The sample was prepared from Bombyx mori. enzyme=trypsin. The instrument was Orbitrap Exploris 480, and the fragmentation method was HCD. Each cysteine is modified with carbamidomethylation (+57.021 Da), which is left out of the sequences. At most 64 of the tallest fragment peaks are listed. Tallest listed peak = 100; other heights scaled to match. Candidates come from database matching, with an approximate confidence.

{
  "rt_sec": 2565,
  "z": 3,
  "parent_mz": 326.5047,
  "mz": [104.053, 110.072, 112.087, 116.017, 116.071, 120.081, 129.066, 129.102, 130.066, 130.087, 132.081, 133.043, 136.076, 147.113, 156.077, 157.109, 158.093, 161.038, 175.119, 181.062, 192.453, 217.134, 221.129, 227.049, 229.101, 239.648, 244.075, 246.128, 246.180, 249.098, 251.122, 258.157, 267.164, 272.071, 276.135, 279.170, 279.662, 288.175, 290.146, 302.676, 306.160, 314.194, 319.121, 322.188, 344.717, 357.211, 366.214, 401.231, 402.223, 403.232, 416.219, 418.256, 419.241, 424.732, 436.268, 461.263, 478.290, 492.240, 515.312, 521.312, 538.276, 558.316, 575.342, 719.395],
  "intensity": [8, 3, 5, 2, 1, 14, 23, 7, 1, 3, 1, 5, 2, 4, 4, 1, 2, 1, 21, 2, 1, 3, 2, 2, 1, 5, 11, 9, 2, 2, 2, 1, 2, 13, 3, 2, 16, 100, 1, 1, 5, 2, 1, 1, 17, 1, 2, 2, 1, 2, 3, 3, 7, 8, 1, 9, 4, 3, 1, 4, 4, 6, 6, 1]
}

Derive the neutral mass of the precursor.
It is 976.492 Da, since (m/z − 1.00728) × 3 gives that value.

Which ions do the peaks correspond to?
175.119: y1, 478.290: y3, 239.648: y3 2+, 575.342: y4, 288.175: y4 2+, 192.453: y4 3+, 344.717: y5 2+, 424.732: y6 2+, 157.109: y1-H2O, 158.093: y1-NH3, 314.194: y2-NH3, 461.263: y3-NH3, 558.316: y4-NH3, 279.662: y4-NH3 2+, 416.219: y6-NH3 2+, 272.071: b2-H2O, 401.231: internal PFR, 112.087: Imm-R-NH3, 120.081: Imm-F, 133.043: Imm-C(cam)

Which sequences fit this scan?
  ECIPFRR, 0.99